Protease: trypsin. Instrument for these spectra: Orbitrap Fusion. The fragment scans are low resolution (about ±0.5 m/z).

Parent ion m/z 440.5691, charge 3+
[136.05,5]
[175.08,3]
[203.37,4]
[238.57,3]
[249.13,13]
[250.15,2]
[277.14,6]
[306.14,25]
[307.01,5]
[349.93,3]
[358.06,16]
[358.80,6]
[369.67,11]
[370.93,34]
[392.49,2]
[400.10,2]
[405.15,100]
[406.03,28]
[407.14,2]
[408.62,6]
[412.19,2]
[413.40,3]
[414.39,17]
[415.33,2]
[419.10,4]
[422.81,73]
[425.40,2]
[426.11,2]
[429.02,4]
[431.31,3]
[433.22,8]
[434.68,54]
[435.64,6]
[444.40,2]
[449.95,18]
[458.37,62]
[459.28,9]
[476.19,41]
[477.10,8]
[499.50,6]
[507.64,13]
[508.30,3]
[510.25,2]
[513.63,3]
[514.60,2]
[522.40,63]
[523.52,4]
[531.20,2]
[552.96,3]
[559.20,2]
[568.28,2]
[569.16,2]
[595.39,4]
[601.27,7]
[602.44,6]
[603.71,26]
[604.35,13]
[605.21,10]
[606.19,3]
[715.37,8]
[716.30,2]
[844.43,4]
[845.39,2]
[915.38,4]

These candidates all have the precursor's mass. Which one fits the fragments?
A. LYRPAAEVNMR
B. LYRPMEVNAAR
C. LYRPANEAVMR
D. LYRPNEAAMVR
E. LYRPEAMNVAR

Choice C, LYRPANEAVMR.

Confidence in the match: 99%
Identified fragments:
  405.15 y3
  422.81 b7^2
  522.40 y9^2
  458.37 b8^2
  434.68 precursor-H2O^3
  476.19 y4
  406.03 y3 M+1
  603.71 y10^2
  306.14 y2
  358.06 b6^2
  507.64 b9^2
  249.13 a2
  715.37 b6
  433.22 b3
  477.10 y4 M+1
  601.27 b5
  277.14 b2
  136.05 imm(Y)
  844.43 b7
  915.38 b8
  175.08 y1
  238.57 y4^2
  444.40 y8^2
  845.39 b7 M+1
  716.30 b6 M+1